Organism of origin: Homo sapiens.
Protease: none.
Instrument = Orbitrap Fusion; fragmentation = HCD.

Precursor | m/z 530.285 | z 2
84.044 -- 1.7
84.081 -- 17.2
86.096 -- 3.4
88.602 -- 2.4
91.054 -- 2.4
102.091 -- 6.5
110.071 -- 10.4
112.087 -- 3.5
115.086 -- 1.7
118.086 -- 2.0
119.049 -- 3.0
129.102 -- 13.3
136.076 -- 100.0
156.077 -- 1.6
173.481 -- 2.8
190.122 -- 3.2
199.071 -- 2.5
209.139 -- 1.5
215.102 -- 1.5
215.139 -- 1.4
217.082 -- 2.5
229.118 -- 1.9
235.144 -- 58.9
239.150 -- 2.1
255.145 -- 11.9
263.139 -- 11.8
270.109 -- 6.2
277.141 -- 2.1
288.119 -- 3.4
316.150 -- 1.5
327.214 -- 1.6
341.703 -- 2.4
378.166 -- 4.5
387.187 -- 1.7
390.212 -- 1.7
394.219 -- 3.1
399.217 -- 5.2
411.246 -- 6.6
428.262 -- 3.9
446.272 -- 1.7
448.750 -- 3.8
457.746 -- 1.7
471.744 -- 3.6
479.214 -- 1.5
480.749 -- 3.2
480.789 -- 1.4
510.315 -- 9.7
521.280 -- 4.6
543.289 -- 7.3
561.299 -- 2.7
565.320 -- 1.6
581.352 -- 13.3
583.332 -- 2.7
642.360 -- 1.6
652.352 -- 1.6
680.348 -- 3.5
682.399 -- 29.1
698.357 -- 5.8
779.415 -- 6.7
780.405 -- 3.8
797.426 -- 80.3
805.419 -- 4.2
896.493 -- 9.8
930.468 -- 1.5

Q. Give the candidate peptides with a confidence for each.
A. {"YVDTAVRHV": "99%"}

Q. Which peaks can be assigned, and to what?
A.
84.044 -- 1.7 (?)
84.081 -- 17.2 (?)
86.096 -- 3.4 (?)
88.602 -- 2.4 (?)
91.054 -- 2.4 (?)
102.091 -- 6.5 (?)
110.071 -- 10.4 (H immonium)
112.087 -- 3.5 (R-NH3 immonium)
115.086 -- 1.7 (?)
118.086 -- 2.0 (y1)
119.049 -- 3.0 (?)
129.102 -- 13.3 (?)
136.076 -- 100.0 (Y immonium)
156.077 -- 1.6 (?)
173.481 -- 2.8 (?)
190.122 -- 3.2 (?)
199.071 -- 2.5 (internal DT-H2O)
209.139 -- 1.5 (?)
215.102 -- 1.5 (internal VD)
215.139 -- 1.4 (?)
217.082 -- 2.5 (internal DT)
229.118 -- 1.9 (?)
235.144 -- 58.9 (a2)
239.150 -- 2.1 (?)
255.145 -- 11.9 (y2)
263.139 -- 11.8 (b2)
270.109 -- 6.2 (internal DTA-H2O)
277.141 -- 2.1 (?)
288.119 -- 3.4 (internal DTA)
316.150 -- 1.5 (internal VDT)
327.214 -- 1.6 (internal AVR)
341.703 -- 2.4 (y6^2+)
378.166 -- 4.5 (b3)
387.187 -- 1.7 (internal VDTA)
390.212 -- 1.7 (y7-H2O^2+)
394.219 -- 3.1 (y3-NH3)
399.217 -- 5.2 (y7^2+)
411.246 -- 6.6 (y3)
428.262 -- 3.9 (internal TAVR)
446.272 -- 1.7 (?)
448.750 -- 3.8 (y8^2+)
457.746 -- 1.7 (?)
471.744 -- 3.6 (b8^2+)
479.214 -- 1.5 (b4)
480.749 -- 3.2 (?)
480.789 -- 1.4 (?)
510.315 -- 9.7 (y4)
521.280 -- 4.6 (parent-H2O^2+)
543.289 -- 7.3 (?)
561.299 -- 2.7 (?)
565.320 -- 1.6 (?)
581.352 -- 13.3 (y5)
583.332 -- 2.7 (?)
642.360 -- 1.6 (?)
652.352 -- 1.6 (?)
680.348 -- 3.5 (?)
682.399 -- 29.1 (y6)
698.357 -- 5.8 (?)
779.415 -- 6.7 (y7-H2O)
780.405 -- 3.8 (y7-NH3)
797.426 -- 80.3 (y7)
805.419 -- 4.2 (b7)
896.493 -- 9.8 (y8)
930.468 -- 1.5 (?)

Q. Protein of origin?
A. Small ribosomal subunit protein uS3 (RPS3, P23396), residues 167 to 175.

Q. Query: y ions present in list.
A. y1, y2, y3, y4, y5, y6, y7 and y8.

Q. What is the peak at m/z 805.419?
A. The annotation at m/z 805.419 is b7, which stands for the first 7 residues (YVDTAVR), charge 1+.

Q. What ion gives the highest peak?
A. The signal at m/z 136.076 corresponds to Y immonium, namely the immonium ion of tyrosine.